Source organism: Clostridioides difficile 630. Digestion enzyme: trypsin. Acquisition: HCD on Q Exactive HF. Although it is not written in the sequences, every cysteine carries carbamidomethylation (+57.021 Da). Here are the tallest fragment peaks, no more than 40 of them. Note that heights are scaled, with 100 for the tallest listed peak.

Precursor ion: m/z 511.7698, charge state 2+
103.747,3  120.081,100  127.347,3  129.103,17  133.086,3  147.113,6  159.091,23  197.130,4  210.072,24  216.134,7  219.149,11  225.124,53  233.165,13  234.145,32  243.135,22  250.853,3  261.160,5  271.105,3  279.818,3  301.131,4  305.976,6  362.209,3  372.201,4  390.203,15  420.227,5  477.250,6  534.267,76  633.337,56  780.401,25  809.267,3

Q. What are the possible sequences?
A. (+42.01)-SLFVGGWSK
Confidence: 99%
Alternative assignments: none

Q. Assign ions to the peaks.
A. y(1) 147.113; y(2) 234.145; y(3) 420.227; y(4) 477.250; y(5) 534.267; y(6) 633.337; y(7) 780.401; b(2) 243.135; b(3) 390.203; y(1)-H2O 129.103; y(2)-H2O 216.134; b(2)-H2O 225.124; a(3) 362.209; LF-CO internal 233.165; LF internal 261.160; GGW internal 301.131; imm(F) 120.081; imm(W) 159.091

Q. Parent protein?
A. Cystatin domain-containing protein (CD630_05870, Q189C9), residues 2 to 10.

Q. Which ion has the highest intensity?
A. It is imm(F) at m/z 120.081: the immonium ion of phenylalanine.